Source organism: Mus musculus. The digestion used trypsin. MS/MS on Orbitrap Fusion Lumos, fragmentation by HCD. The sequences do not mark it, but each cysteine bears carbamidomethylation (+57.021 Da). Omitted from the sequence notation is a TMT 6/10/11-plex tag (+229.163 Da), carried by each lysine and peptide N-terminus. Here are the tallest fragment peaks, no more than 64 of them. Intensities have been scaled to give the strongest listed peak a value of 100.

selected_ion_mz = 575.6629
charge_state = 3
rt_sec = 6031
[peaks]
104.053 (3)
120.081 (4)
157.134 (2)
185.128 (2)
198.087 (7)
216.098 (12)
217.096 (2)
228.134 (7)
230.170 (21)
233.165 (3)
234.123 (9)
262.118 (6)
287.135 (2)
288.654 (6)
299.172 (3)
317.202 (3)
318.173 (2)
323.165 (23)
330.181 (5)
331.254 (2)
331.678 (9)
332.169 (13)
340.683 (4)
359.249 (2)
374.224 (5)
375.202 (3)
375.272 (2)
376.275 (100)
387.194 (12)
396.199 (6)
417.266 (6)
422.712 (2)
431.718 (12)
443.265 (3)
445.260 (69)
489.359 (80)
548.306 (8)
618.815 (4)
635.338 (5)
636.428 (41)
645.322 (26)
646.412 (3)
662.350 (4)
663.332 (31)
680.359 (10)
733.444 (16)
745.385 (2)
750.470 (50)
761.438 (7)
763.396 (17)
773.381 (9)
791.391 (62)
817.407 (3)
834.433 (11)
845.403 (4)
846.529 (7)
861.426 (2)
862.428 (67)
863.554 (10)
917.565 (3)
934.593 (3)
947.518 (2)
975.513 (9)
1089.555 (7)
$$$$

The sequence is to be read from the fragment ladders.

The precursor at m/z 575.6629 with charge 3+ has a neutral mass of 1723.967 Da.

From the C-terminus, the y series, with water plus one proton (19.018) as its origin:
y1 376.275: +357.257 = K(+229.16)
y2 489.359: +113.084 = L/I
y3 636.428: +147.069 = F
y4 750.470: +114.042 = N
y5 863.554: +113.084 = L/I
y6 934.593: +71.039 = A
Step from the last y ion to MH+: 790.38 = an unresolved gap

Starting from a proton (1.007), the b series reads from the N-terminus:
b1 317.202: +316.195 = S with the terminal +229.16
b2 374.224: +57.022 = G
b3 445.260: +71.036 = A
b5 663.332: +218.072 = a gap that may be A + M(+15.99), or M + S (this step gives no order)
b6 791.391: +128.059 = Q
b7 862.428: +71.037 = A
b8 975.513: +113.085 = L/I
b9 1089.555: +114.042 = N
Gap between the last b ion and the whole peptide (MH+, less water): 617.41 = an unresolved gap

Result: SGA[gap 218.072]QALNFLK, incomplete where a mass is shown. L is written for L/I.

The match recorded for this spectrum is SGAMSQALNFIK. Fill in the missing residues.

Gap 218.072 -> MS (218.073)
The peptide's calculated mass is 1723.970 Da.

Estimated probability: 0.99
Peak identities:
376.28  y1
489.36  y2
636.43  y3
750.47  y4
863.55  y5
934.59  y6
317.20  b1
374.22  b2
445.26  b3
663.33  b5
791.39  b6
862.43  b7
975.51  b8
1089.56  b9
359.25  y1-NH3
733.44  y4-NH3
846.53  y5-NH3
917.57  y6-NH3
645.32  b5-H2O
773.38  b6-H2O
845.40  b7-NH3
417.27  a3
635.34  a5
763.40  a6
834.43  a7
947.52  a8
157.13  int AL-CO
185.13  int AL
198.09  int SQ-H2O
216.10  int SQ
228.13  int LN
234.12  int NF-CO
262.12  int NF
287.14  int SQA
299.17  int ALN
375.20  int LNF
104.05  imm. M
120.08  imm. F
230.17  whole tag